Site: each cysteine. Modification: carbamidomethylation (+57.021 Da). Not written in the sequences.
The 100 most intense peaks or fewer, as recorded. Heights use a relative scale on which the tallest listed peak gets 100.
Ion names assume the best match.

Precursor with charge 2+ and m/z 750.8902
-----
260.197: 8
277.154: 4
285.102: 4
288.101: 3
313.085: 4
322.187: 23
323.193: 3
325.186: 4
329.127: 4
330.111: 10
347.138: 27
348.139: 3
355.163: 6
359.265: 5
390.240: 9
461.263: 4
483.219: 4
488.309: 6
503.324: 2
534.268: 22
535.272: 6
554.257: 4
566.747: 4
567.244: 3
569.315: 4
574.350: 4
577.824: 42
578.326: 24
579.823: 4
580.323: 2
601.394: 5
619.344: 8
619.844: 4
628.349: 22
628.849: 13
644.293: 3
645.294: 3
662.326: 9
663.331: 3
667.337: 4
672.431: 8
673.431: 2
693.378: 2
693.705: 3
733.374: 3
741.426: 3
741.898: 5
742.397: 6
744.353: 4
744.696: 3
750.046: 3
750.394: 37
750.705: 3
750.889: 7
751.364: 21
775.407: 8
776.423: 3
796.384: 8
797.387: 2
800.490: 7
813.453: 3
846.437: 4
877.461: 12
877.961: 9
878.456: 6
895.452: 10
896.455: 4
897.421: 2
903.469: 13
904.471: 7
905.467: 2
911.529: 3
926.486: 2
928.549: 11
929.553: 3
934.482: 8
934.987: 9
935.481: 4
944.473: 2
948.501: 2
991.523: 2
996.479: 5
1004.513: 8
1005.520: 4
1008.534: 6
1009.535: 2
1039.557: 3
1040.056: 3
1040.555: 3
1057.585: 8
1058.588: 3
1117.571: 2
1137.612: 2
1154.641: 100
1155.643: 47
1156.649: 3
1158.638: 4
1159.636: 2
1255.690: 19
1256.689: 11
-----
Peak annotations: 260.197 y_2 +LK; 359.265 y_3 +V; 488.309 y_4 +E; 601.394 y_5 +L; 672.431 y_6 +A; 800.490 y_7 +Q; 928.549 y_8 +Q; 1057.585 y_9 +E; 1154.641 y_10 +P; 577.824 y_10++; 1255.690 y_11 +T; 628.349 y_11++; 347.138 b_3 +NMT; 911.529 y_8-NH3; 1137.612 y_10-NH3; 569.315 y_10-NH3++; 619.344 y_11-H2O++; 329.127 b_3-H2O; 330.111 b_3-NH3; 750.889 precursor++; 355.163 PEQ internal; 483.219 PEQQ internal; 554.257 PEQQA internal; 667.337 PEQQAL internal; 348.139 b_3 isotope; 578.326 y_10++ isotope; 619.844 y_11-H2O++ isotope; 628.849 y_11++ isotope; 673.431 y_6 isotope; 929.553 y_8 isotope; 1058.588 y_9 isotope; 1155.643 y_10 isotope; 1156.649 y_10 2nd isotope; 1256.689 y_11 isotope
ID: NMTPEQQALEVLK
Probability: 0.99
Other possibilities: nothing close
Modifications: none | Molecular formula: C64H109N17O22S | Monoisotopic mass: 1499.7654 Da | Intensity explained: 53% | Backbone bonds with an ion: 10 of 12 | Protein: Inosine-5'-monophosphate dehydrogenase (guaB, A0AAE6G7N4) | Observed mass: 1499.766 Da | Order not fixed by the main ion series: N1-M2, L12-K13
Likely co-fragmented peptide: LIYLAGQGGENETGALQPDFR (3+), giving 322.187 y_2; 390.240 b_3; 503.324 b_4; 534.268 y_4; 662.326 y_5; 775.407 y_6; 903.469 y_8; 1004.513 y_9

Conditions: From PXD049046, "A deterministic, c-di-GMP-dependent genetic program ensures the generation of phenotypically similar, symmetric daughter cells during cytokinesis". The material is from Myxococcus xanthus. The peptides come from proteins digested with trypsin. How were the spectra acquired? On Orbitrap Exploris 480, using HCD.